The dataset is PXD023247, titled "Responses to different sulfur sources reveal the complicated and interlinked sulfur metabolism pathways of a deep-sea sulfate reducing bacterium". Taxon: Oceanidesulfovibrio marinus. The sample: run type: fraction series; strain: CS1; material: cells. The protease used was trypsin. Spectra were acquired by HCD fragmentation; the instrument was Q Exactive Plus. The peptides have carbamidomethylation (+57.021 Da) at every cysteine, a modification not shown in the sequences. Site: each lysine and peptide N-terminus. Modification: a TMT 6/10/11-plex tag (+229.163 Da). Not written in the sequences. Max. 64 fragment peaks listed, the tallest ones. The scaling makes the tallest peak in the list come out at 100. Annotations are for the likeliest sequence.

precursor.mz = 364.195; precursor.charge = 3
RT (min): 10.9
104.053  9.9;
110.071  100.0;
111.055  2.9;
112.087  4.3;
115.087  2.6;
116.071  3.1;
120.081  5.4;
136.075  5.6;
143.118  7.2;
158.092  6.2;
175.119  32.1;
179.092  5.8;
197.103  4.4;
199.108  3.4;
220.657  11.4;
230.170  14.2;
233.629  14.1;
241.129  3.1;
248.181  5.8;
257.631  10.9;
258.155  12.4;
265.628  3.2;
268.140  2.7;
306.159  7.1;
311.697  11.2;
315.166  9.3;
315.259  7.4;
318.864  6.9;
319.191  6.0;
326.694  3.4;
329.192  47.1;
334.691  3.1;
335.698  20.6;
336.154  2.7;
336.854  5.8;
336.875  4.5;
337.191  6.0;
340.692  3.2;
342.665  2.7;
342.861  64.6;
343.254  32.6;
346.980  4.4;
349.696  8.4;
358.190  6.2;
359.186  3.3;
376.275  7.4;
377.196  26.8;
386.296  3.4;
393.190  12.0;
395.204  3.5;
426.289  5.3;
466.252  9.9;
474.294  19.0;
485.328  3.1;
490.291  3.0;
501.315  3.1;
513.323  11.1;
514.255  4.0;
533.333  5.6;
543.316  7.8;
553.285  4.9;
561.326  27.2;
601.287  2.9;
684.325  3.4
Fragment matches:
imm M: 104.053
imm H: 110.071
imm R-NH3: 112.087
y1-NH3: 158.092
y1: 175.119
tag ion: 230.170
y4²⁺: 257.631
y2: 306.159
a1: 315.259
p-CH4SO³⁺: 342.861
b1: 343.254
p-H2O³⁺: 358.190
y3-H2O: 359.186
y3: 377.196
b2-CH4SO: 426.289
b2: 490.291
b3-CH4SO: 513.323
y4: 514.255
y5: 601.287
y6-CH4SO: 684.325
Best match: LM(+15.99)SHAMR (confidence 0.70) or LMSHAM(+15.99)R (confidence 0.30)
Same sequence; the site is what is uncertain.
Taxon: Oceanidesulfovibrio marinus
Neutral mass: 1089.563 Da